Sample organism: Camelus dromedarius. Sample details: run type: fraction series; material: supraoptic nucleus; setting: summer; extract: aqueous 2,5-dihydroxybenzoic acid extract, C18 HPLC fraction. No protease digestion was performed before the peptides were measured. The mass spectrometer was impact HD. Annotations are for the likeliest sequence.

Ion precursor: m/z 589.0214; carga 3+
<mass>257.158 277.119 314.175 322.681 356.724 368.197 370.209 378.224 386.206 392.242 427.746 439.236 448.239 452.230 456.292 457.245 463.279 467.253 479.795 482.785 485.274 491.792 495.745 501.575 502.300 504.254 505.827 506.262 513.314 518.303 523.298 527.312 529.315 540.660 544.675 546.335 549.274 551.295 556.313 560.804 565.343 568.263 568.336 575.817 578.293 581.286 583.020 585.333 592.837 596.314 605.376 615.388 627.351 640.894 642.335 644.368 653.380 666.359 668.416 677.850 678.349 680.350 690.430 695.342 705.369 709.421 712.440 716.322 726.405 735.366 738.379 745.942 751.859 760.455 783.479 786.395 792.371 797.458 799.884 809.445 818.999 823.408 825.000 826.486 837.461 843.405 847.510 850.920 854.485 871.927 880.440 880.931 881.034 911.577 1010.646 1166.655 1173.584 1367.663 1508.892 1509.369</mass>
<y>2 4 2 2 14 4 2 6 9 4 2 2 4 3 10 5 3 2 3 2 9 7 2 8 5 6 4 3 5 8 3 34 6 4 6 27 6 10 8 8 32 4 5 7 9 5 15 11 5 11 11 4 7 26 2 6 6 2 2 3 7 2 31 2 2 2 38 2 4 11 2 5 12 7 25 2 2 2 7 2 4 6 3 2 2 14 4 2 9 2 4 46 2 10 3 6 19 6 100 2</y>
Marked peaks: b7 2+ = 314.175, y6 2+ = 356.724, b4-H2O = 368.197, int. VAAQ = 370.209, b4 = 386.206, y7 2+ = 392.242, b9 2+ = 427.746, y8 2+ = 456.292, b10-H2O 2+ = 482.785, b5 = 485.274, b10 2+ = 491.792, y4 = 502.300, y9 2+ = 505.827, b11-H2O 2+ = 518.303, b11 2+ = 527.312, y15 3+ = 546.335, b6 = 556.313, y16 3+ = 565.343, parent-H2O 3+ = 583.020, y11 2+ = 605.376, y5 = 615.388, b7 = 627.351, y12 2+ = 640.894, y13 2+ = 690.430, y6 = 712.440, b8-NH3 = 738.379, y14-H2O 2+ = 745.942, y7 = 783.479, y15 2+ = 818.999, a9 = 826.486, b9-NH3 = 837.461, y16 2+ = 847.510, b9 = 854.485, y8 = 911.577, y9 = 1010.646, y14 = 1508.892
Possible peptides:
#1 AGKEVAAQVKAPLVLRD: 99%
Mass error: +9.4 ppm; Explained intensity: 58%; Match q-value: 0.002; Species: Camelus dromedarius; Stretches of unproven order: V14-D17